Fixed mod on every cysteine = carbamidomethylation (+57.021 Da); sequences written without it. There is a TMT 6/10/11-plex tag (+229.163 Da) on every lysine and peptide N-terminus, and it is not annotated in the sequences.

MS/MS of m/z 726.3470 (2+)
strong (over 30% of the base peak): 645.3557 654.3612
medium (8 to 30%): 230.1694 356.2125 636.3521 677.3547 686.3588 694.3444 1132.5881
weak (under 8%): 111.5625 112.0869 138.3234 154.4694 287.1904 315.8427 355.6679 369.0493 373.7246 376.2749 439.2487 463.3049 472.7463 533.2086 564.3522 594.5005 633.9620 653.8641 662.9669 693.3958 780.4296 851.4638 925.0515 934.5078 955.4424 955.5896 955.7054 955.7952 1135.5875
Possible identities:
#1 GS(+79.97)M(+15.99)ASETSK: confident, 99%
Precursor mass error: +1.0 ppm
Share of listed intensity explained: 30%
Cleavages seen: 7 of 8
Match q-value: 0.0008
Taxon: Chlamydomonas reinhardtii
Observed mass: 1450.679 Da
Peak assignments:
cleaved tag	230.1694
b1	287.1904
b2-H3PO4	356.2125
y1	376.2749
y2	463.3049
y3	564.3522
precursor-H3PO4++	677.3547
y4	693.3958
precursor-CH4SO++	694.3444
y5	780.4296
y6	851.4638

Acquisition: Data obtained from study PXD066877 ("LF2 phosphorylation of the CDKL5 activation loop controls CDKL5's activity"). The sample was prepared from Chlamydomonas reinhardtii. Experimental condition: method: TMT 6-plex, Q Exactive Plus. The proteins were cleaved with trypsin. Fragmentation used: HCD.